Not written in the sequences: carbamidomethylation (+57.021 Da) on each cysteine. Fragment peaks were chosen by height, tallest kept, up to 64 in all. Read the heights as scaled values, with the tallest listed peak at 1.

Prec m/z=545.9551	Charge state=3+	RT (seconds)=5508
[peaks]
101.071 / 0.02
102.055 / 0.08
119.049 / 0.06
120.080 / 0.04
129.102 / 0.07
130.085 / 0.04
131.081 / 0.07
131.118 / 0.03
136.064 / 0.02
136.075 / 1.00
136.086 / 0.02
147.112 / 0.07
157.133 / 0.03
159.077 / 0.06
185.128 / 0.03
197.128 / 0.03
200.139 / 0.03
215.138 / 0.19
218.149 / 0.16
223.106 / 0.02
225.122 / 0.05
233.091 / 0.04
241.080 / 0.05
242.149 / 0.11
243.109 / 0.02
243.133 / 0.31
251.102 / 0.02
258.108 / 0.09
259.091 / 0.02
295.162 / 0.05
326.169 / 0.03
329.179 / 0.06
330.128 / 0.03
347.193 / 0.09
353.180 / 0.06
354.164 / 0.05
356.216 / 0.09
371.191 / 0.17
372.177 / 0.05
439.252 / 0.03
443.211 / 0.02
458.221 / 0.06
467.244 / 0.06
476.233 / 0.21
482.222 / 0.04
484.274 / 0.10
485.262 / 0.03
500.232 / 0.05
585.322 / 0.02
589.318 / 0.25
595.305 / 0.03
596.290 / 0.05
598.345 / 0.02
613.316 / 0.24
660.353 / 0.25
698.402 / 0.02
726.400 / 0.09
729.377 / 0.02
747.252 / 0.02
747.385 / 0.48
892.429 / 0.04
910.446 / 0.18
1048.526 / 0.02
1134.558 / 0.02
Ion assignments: y1 +K 147.112; y2 +A 218.149; y3 +E 347.193; y4 +E 476.233; y5 +I 589.318; y5^2+ 295.162; y6 +A 660.353; y7 +S 747.385; y8 +Y 910.446; b2 +LE 243.133; b3 +L 356.216; b4 +Q 484.274; b5 +E 613.316; b6 +L 726.400; y1-H2O 129.102; y1-NH3 130.085; y2-H2O 200.139; y3-H2O 329.179; y4-H2O 458.221; y7-H2O 729.377; y8-H2O 892.429; y10-H2O 1134.558; b2-H2O 225.122; b4-NH3 467.244; b5-H2O 595.305; b5-NH3 596.290; a2 215.138; a5 585.322; a6 698.402; SA-CO internal 131.081; AI-CO internal 157.133; SA internal 159.077; AI internal 185.128; YS-CO internal 223.106; YS-H2O internal 233.091; EE-H2O internal 241.080; LQ internal 242.149; YS internal 251.102; QE internal 258.108; EE internal 259.091; EEA internal 330.128; ELQ-H2O internal 353.180; IEE-H2O internal 354.164; ELQ internal 371.191; IEE internal 372.177; AIEE internal 443.211; ELQE internal 500.232; Imm-Q 101.071; Imm-E 102.055; Imm-Y 136.075
Best hit: LELQELYSAIEEAK
Conf.: 0.99
Alternative assignments: nothing close
Mods: none
Precursor mass error: +1.9 ppm
Intensity explained: 93%
Precursor neutral mass: 1634.843 Da
Order not shown by the fragments: L1-E2

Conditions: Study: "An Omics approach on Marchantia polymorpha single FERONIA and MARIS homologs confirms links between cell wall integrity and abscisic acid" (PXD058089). Species of origin: Marchantia polymorpha. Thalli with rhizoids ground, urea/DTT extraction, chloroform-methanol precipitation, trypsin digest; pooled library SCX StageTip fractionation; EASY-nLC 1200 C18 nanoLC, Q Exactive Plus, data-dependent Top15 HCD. The sample: run type: fraction series; material: thallus with rhizoids; pooled conditions: Tak-1, Tak-2, Mpfer-1, Mpmri-1; extract: strong cation exchange fractionation; fraction: SCX fraction 8. Digest: trypsin. For these measurements the instrument was Q Exactive Plus and fragmentation was done by HCD.